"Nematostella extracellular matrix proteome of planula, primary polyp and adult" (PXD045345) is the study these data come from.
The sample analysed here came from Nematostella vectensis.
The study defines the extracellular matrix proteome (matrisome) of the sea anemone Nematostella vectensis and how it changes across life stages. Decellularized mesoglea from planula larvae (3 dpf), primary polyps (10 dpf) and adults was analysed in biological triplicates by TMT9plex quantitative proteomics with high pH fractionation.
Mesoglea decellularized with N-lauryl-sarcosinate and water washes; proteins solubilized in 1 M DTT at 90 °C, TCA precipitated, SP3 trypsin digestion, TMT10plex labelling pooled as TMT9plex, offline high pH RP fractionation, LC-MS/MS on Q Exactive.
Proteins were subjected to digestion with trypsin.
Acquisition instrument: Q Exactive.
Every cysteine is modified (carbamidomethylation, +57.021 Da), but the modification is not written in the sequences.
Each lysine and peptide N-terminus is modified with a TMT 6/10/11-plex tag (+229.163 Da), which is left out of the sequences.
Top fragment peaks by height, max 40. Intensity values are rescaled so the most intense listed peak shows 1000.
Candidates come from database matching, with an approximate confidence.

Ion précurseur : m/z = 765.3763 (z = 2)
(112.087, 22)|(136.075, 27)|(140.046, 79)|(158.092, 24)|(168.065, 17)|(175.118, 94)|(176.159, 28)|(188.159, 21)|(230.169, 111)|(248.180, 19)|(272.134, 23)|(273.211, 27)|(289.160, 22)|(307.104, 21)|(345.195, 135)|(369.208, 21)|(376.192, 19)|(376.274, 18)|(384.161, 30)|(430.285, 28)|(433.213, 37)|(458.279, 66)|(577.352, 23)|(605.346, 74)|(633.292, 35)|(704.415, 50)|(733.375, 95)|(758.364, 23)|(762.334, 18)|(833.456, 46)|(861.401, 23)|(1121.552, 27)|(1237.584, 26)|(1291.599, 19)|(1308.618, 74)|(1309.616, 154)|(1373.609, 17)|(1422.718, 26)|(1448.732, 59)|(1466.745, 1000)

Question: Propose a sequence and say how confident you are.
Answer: DLFVESSM[+15.9949]SNR (confident, 99%)

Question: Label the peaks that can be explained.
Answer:
ion	m/z
imm(R-NH3)	112.09
y(1)-NH3	158.09
y(1)	175.12
cleaved tag	230.17
y(2)-NH3	272.13
y(2)	289.16
b(1)	345.20
y(3)	376.19
a(2)	430.29
b(2)	458.28
a(3)	577.35
b(3)	605.35
y(6)-CH4SO	633.29
b(4)	704.42
precursor-CH4SO++	733.38
y(7)-CH4SO	762.33
b(5)	833.46
y(8)-CH4SO	861.40
y(10)-CH4SO	1121.55

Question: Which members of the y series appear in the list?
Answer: y1, y2 and y3.

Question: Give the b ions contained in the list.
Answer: b1, b2, b3, b4 and b5.